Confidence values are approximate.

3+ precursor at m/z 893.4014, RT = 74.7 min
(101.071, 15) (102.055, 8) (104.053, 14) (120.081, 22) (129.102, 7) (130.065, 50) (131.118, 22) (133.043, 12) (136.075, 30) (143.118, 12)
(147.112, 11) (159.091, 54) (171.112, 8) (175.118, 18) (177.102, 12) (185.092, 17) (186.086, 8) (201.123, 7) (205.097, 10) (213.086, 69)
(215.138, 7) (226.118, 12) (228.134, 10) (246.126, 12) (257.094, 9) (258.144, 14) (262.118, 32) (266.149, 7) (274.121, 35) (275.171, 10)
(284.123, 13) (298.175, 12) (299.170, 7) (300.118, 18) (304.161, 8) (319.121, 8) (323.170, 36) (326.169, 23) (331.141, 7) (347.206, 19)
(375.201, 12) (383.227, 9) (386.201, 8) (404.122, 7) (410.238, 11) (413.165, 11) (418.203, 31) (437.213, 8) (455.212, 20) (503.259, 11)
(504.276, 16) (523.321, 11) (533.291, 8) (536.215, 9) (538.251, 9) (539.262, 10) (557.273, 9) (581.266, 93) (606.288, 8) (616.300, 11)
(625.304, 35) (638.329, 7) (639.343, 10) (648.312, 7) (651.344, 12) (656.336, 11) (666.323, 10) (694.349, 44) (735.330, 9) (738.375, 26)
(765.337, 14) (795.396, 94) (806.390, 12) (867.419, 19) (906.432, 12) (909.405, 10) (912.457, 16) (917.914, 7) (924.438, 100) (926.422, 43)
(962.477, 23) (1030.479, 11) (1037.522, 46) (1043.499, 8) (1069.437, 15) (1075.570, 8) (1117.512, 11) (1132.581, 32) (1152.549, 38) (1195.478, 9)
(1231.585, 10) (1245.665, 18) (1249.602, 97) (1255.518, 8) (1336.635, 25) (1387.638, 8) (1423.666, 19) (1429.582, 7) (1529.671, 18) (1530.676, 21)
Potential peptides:
1. GFGLQYGGEC(cam)WSSPDIETLYNER (confidence 99%)
Modifications: carbamidomethylation on C10
Chemical formula: C118H168N30O40S
Monoisotopic mass: 2677.1755 Da
Bond coverage: 19 of 22
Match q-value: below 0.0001
Source protein: Uncharacterized protein LOC116302554 (LOC116302554, A0A6P8IME2)
Residues: 602-624
Neutral mass: 2677.182 Da
Peak annotations: 175.12 y1; 304.16 y2; 418.20 y3; 581.27 y4; 694.35 y5; 795.40 y6; 924.44 y7; 1037.52 y8; 1152.55 y9; 1249.60 y10; 625.30 y10^2+; 1336.64 y11; 1423.67 y12; 205.10 b2; 262.12 b3; 375.20 b4; 503.26 b5; 666.32 b6; 909.41 b9; 1069.44 b10; 1255.52 b11; 1429.58 b13; 906.43 y7-18; 1231.59 y10-18; 616.30 y10-18^2+; 648.31 b6-18; 177.10 a2; 347.21 a4; 638.33 a6; 143.12 int GL-28; 171.11 int GL; 185.09 int SP; 213.09 int PD; 215.14 int TL; 299.17 int GLQ; 300.12 int SPD; 326.17 int PDI; 404.12 int GGEC(cam); 455.21 int PDIE; 101.07 Imm-Q; 102.06 Imm-E; 120.08 Imm-F; 133.04 Imm-C(cam); 136.08 Imm-Y; 159.09 Imm-W

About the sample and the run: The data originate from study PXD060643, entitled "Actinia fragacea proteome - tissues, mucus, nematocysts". The biological source of the sample is Actinia fragacea. Conditions of this sample: material: nematocysts; extract: SDT buffer protein extract, trypsin digest. Peptides were produced with trypsin as the protease. The experiment used Q Exactive HF as its mass spectrometer.